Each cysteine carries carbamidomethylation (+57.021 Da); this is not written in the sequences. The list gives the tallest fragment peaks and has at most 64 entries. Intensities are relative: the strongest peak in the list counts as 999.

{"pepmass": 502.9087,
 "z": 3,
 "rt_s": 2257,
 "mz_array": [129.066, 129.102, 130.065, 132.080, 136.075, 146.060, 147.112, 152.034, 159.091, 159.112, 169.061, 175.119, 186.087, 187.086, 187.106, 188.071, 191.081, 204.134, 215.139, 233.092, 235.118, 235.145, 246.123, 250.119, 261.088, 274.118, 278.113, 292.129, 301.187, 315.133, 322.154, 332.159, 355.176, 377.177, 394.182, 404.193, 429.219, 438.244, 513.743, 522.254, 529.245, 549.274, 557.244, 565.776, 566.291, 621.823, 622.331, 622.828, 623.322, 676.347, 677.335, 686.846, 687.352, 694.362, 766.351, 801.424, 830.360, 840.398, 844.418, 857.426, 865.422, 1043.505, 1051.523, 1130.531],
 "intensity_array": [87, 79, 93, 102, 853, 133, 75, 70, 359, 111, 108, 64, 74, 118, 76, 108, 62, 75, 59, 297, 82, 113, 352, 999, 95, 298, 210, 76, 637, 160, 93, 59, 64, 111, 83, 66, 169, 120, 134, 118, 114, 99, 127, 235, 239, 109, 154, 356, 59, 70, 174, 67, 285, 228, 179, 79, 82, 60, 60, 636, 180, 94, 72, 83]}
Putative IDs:
  NYVSWYQQHPGK: 99%
Modified residues: none; Monoisotopic mass: 1505.7052 Da; Error: -0.6 ppm; Matched intensity: 62%; Bonds covered: 9 of 11; Residues whose order the peaks leave open: N1-Y2
Assigned peaks:
a2 250.119
imm Y 136.075
y3 301.187
y7 857.426
imm W 159.091
internal-SW-CO 246.123
internal-SW 274.118
y9^2+ 565.776
y6 694.362
b2 278.113
y6-NH3 677.335
y7^2+ 429.219
y8-NH3^2+ 513.743
internal-YQQH 557.244
y4 438.244
y8^2+ 522.254
b3 377.177
y5-NH3 549.274
b2-NH3 261.088
y8 1043.505
y9 1130.531
internal-QQH 394.182
internal-HP 235.118
y1-H2O 129.102
internal-YQ 292.129
y2-NH3 187.106
y1 147.112
y2 204.134
y7-NH3 840.398

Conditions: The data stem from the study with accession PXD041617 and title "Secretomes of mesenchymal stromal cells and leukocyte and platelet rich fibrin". organism=Homo sapiens. Conditions of this sample: material: L-PRF conditioned medium; extract: conditioned medium, 3 kDa ultrafiltration. Cleaved with trypsin. Fragment spectra were generated by HCD and measured on LTQ Orbitrap Elite.